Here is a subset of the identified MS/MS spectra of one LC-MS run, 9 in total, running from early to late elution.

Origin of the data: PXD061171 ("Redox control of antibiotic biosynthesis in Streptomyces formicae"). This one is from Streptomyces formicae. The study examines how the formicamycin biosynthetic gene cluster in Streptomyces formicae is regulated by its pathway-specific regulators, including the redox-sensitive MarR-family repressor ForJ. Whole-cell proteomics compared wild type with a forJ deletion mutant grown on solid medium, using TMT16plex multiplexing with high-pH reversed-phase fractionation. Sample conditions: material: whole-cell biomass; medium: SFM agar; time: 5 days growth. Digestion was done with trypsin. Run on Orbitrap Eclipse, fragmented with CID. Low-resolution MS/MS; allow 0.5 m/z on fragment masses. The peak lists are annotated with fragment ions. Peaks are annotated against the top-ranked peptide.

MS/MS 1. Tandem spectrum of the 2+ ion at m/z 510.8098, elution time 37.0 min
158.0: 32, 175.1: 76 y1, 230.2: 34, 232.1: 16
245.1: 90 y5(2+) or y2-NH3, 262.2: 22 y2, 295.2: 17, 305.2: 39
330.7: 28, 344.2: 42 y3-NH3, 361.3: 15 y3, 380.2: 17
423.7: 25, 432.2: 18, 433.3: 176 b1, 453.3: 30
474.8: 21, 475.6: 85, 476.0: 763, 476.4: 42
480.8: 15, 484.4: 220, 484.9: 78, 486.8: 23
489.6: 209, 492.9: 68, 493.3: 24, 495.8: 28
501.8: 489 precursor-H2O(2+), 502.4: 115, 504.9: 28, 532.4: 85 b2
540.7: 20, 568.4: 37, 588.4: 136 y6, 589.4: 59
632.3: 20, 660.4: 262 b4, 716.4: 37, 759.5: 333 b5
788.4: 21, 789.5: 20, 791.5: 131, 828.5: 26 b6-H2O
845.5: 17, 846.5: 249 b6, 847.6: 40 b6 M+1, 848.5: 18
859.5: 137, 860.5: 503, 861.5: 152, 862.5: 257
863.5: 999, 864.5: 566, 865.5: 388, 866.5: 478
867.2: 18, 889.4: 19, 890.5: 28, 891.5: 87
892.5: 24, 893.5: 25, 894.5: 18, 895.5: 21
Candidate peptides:
#1 [+304.2071]-QVGAVSR (prob. 0.98)
Formula: C37[13C]7H78N12[15N]2O13
Precursor error: +0.2 ppm
Share of listed intensity explained: 25%
Order taken from the database: G3-A4

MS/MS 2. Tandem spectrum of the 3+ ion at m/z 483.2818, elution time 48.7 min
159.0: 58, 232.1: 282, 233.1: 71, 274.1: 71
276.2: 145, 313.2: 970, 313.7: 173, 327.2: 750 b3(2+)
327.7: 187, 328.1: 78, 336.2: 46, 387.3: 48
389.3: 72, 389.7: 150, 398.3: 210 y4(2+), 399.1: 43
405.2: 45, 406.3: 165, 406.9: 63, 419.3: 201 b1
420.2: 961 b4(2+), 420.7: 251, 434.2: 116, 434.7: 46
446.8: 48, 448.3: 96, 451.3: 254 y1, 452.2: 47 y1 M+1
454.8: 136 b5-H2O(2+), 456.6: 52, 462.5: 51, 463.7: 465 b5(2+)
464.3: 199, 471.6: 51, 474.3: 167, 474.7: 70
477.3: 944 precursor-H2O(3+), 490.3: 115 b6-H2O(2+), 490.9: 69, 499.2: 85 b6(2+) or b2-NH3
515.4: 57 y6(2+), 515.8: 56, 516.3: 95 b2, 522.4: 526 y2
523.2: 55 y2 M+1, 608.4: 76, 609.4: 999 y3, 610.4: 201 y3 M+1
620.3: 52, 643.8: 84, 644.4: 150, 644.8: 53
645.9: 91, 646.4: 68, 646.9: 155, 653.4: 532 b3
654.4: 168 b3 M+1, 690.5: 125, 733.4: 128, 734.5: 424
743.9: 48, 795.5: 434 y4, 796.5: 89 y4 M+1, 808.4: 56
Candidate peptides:
#1 [+304.2071]-NPHWSAK[+304.2071] (prob. 0.99)
Formula: C54[13C]14H104N14[15N]4O16
Precursor error: +0.5 ppm
Share of listed intensity explained: 57%
Order taken from the database: none

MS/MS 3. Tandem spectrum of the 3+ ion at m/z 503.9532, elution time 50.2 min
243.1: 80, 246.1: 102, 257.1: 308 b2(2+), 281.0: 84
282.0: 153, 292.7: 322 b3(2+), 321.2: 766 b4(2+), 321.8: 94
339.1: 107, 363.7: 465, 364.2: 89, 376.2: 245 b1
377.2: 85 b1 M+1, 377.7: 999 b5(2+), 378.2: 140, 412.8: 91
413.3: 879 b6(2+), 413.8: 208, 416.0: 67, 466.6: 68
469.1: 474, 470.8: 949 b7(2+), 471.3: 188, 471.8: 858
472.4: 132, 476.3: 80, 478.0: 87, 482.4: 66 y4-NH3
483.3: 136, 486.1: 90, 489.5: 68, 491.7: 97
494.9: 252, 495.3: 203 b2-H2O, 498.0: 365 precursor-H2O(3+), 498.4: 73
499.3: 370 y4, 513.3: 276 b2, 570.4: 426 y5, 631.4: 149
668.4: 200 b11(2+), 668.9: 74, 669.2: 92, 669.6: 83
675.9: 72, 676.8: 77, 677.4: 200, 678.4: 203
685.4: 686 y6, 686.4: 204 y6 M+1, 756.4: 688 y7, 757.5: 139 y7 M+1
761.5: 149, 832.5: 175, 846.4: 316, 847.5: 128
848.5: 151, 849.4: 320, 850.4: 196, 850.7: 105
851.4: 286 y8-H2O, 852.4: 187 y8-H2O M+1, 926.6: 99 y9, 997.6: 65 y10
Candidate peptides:
#1 [+304.2071]-AHAGLADAPNLR (prob. 0.99)
Formula: C59[13C]7H109N19[15N]2O19
Precursor error: -0.4 ppm
Share of listed intensity explained: 57%
Order taken from the database: P9-L11

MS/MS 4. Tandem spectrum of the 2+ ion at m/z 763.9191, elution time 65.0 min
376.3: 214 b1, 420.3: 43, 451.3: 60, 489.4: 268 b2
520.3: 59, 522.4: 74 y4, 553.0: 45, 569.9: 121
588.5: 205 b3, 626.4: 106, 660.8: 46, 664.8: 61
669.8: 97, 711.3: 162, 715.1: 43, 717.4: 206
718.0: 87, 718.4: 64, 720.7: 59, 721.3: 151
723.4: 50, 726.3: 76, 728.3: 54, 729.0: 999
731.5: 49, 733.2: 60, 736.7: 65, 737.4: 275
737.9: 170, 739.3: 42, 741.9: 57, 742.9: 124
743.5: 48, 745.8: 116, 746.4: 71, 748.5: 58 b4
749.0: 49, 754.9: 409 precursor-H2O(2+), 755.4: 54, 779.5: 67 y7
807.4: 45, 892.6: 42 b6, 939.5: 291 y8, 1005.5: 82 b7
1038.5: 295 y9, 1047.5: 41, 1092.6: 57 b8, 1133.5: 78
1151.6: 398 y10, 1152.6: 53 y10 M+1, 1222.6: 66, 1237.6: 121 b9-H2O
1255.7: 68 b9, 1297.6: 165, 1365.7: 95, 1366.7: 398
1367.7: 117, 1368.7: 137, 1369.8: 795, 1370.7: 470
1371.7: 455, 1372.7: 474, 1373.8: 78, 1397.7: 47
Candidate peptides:
#1 [+304.2071]-AIVC[+57.0215]GSISYPR (prob. 0.99)
Formula: C61[13C]7H112N16[15N]2O19S
Precursor error: -0.7 ppm
Share of listed intensity explained: 27%
Order taken from the database: G5-S6, P10-R11

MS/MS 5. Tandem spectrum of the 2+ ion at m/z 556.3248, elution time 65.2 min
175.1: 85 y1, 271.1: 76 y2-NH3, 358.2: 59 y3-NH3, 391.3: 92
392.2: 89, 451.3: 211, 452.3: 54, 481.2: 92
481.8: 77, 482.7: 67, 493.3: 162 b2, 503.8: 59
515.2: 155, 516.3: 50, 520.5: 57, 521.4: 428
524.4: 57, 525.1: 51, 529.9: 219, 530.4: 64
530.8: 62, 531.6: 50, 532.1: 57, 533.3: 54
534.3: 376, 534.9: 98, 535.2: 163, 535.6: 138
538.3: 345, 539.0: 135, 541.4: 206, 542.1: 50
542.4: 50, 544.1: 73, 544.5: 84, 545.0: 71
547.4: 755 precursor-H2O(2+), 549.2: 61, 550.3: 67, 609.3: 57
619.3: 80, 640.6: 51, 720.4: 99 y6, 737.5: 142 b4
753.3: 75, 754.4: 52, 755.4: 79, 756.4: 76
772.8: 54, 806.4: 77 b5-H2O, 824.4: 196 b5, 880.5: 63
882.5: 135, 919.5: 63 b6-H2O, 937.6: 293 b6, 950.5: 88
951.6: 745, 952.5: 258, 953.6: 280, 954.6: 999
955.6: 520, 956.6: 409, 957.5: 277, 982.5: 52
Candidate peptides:
#1 [+304.2071]-STPFSLR (prob. 0.95)
Formula: C44[13C]7H83N11[15N]2O14
Precursor error: -0.7 ppm
Share of listed intensity explained: 19%
Order taken from the database: P3-F4

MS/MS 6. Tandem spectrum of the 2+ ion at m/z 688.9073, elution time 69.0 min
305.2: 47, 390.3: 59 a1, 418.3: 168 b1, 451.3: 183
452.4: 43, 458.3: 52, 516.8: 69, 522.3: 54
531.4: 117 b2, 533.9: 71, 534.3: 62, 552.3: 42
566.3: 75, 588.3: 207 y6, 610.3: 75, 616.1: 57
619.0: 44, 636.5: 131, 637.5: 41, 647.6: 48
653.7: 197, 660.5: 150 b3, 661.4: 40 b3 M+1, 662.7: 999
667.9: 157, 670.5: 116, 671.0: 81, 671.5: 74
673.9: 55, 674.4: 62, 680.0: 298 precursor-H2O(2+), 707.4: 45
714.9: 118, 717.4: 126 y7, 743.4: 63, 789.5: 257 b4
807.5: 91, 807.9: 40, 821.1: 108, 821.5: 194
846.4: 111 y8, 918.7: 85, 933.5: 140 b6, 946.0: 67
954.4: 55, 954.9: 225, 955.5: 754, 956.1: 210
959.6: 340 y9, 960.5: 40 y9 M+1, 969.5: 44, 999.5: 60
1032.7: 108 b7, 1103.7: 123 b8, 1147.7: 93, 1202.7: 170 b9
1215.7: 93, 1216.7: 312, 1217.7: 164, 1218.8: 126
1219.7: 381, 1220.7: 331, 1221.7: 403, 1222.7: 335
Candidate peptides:
#1 [+304.2071]-LLEESGVAVR (prob. 0.99)
Formula: C54[13C]7H106N14[15N]2O19
Precursor error: +0.3 ppm
Share of listed intensity explained: 25%
Order taken from the database: S5-G6

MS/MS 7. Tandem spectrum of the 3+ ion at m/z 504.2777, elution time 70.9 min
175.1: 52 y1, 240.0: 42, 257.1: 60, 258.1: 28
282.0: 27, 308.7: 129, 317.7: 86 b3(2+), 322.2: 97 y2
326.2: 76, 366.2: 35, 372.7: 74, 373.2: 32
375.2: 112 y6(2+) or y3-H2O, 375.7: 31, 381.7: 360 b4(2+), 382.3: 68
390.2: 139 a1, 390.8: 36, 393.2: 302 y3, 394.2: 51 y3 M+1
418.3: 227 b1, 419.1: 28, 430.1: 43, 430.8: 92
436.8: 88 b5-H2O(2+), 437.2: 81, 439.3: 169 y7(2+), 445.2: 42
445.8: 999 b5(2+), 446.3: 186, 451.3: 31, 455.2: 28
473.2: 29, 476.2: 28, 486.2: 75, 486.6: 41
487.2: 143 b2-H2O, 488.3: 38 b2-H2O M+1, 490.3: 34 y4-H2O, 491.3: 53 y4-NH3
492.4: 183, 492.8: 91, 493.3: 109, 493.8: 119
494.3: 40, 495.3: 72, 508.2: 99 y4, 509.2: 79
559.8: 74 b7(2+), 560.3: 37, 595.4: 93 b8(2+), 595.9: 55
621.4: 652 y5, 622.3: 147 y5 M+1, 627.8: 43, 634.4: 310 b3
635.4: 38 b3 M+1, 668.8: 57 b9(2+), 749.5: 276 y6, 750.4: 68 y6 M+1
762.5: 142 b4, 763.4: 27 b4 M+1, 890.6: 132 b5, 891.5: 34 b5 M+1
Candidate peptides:
#1 [+304.2071]-LSEQQLDAFR (prob. 0.99)
Formula: C60[13C]7H108N16[15N]2O21
Precursor error: +0.0 ppm
Share of listed intensity explained: 70%
Order taken from the database: S2-E3

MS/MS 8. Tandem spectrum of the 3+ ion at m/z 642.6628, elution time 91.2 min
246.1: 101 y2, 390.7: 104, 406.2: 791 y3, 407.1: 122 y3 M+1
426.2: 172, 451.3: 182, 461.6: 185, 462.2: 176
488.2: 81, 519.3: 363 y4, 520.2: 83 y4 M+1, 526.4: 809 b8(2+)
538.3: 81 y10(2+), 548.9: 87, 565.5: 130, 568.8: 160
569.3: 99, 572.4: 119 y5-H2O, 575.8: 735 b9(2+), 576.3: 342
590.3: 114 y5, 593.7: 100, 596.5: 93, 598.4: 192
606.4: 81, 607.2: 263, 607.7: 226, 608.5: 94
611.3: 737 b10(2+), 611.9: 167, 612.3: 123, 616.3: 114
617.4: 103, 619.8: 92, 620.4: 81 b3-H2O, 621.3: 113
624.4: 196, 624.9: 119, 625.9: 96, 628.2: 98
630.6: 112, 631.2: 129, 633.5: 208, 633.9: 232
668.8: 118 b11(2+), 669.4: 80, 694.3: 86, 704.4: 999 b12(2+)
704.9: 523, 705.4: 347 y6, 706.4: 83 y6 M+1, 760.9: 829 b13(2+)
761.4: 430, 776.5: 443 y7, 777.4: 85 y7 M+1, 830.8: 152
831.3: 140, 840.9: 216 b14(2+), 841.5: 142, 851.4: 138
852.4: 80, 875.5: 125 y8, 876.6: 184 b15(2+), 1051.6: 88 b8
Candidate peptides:
#1 [+304.2071]-GEFAAAAEVADALC[+57.0215]AR (prob. 0.90)
Formula: C76[13C]7H133N21[15N]2O27S
Precursor error: +1.5 ppm
Share of listed intensity explained: 54%
Order taken from the database: G1-A6, A7-E8

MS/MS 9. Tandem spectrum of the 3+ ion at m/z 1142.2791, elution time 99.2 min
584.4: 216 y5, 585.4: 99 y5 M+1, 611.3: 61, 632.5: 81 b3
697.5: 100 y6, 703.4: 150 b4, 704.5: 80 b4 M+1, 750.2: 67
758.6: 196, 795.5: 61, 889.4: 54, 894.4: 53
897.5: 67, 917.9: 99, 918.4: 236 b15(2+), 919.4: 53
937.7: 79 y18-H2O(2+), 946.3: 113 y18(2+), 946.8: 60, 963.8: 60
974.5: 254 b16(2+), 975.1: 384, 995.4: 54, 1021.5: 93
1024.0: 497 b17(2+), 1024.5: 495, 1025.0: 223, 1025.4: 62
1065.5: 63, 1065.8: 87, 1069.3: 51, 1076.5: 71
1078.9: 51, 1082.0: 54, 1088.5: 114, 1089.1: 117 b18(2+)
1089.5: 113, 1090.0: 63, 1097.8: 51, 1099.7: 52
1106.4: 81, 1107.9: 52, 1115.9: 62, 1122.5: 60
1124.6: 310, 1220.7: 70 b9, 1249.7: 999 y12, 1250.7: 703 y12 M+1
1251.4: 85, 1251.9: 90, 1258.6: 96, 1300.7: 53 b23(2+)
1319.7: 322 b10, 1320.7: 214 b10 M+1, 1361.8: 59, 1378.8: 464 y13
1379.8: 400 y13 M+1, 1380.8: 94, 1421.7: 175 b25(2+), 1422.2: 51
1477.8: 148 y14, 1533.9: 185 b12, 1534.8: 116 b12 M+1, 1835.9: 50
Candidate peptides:
#1 [+304.2071]-VEVAPDSFAVTIDGELVEPSPAAELPLAQR (prob. 0.90)
Formula: C147[13C]7H247N35[15N]2O50
Precursor error: +1.7 ppm
Share of listed intensity explained: 59%
Order taken from the database: V1-V3, P5-A9, T11-I12, D13-E15, P19-A23, P26-R30